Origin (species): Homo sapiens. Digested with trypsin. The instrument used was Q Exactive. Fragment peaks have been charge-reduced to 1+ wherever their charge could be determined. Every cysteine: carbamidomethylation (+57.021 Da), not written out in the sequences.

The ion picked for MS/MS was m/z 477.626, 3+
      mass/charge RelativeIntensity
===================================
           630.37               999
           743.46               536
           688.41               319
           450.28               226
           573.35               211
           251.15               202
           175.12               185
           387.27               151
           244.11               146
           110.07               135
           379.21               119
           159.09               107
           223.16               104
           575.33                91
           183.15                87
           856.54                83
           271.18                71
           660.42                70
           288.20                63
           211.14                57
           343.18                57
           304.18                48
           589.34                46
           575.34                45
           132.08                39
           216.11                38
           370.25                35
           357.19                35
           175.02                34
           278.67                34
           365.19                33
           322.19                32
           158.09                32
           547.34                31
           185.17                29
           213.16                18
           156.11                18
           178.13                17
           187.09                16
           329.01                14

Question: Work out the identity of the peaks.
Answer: 175.12: y1 +R, 288.20: y2 +L, 387.27: y3 +V, 573.35: y4 +W, 630.37: y5 +G, 743.46: y6 +I, 856.54: y7 +L, 251.15: b2 +HL, 322.19: b3 +A, 379.21: b4 +G, 575.33: b6 +VP, 688.41: b7 +L, 158.09: y1-NH3, 271.18: y2-NH3, 370.25: y3-NH3, 278.67: y4-NH3 2+, 304.18: b3-H2O, 223.16: a2, 660.42: a7, 183.15: internal-PL-CO, 185.17: internal-VL-CO, 211.14: internal-PL, 213.16: internal-VL, 216.11: internal-GW-CO, 244.11: internal-GW, 343.18: internal-GWV, 357.19: internal-IGW, 110.07: H immonium, 159.09: W immonium

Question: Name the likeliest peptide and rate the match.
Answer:
#1 HLAGVPLIGWVLR (confident)

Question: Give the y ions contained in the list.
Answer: y1, y2, y3, y4, y5, y6 and y7.

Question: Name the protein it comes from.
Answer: N-acylneuraminate cytidylyltransferase (CMAS, Q8NFW8), residues 65 to 77.